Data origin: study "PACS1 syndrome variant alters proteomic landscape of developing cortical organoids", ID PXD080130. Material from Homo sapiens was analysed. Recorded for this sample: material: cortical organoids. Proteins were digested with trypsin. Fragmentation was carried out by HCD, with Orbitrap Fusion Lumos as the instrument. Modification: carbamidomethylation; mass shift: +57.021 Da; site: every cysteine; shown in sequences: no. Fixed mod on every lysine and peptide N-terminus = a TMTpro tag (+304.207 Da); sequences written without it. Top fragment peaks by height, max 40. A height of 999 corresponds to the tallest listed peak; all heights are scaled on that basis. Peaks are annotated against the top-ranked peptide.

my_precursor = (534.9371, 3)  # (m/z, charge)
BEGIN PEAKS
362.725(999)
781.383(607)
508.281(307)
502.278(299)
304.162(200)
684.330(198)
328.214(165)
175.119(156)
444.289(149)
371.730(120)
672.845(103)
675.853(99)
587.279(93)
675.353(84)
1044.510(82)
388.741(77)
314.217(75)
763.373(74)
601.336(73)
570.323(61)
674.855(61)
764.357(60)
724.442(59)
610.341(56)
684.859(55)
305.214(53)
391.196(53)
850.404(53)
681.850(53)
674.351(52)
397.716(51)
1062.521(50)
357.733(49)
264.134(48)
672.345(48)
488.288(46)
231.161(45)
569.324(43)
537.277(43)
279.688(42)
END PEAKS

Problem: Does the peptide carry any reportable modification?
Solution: Yes: phosphorylation on S4.

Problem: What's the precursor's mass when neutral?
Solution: Subtract 1.00728 from the m/z and multiply the result by 3: 1601.789 Da.

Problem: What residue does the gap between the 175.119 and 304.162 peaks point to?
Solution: gap=129.043; residue=glutamate (E); residue mass=129.043

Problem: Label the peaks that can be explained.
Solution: y1 +R = 175.12; y2 +E = 304.16; y5 +GPE = 587.28; y6 +P = 684.33; y7 +P = 781.38; y7²⁺ = 391.20; b1²⁺ +R = 231.16; b2²⁺ +P = 279.69; b3²⁺ +P = 328.21; b7²⁺ = 537.28; y7-H2O = 763.37; y7-NH3 = 764.36; y8-H3PO4 = 850.40; y10-H3PO4 = 1044.51; b4-H3PO4 = 724.44; b4-H3PO4²⁺ = 362.73; b7-H3PO4²⁺ = 488.29; b9-H3PO4²⁺ = 601.34; precursor-H3PO4³⁺ = 502.28; whole tag = 305.21

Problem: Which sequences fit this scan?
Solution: RPPS(+79.97)PPGPEER
Confidence: 99%

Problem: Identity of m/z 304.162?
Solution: At m/z 304.162 the ion is y2, which denotes the last 2 residues (ER), charge 1+.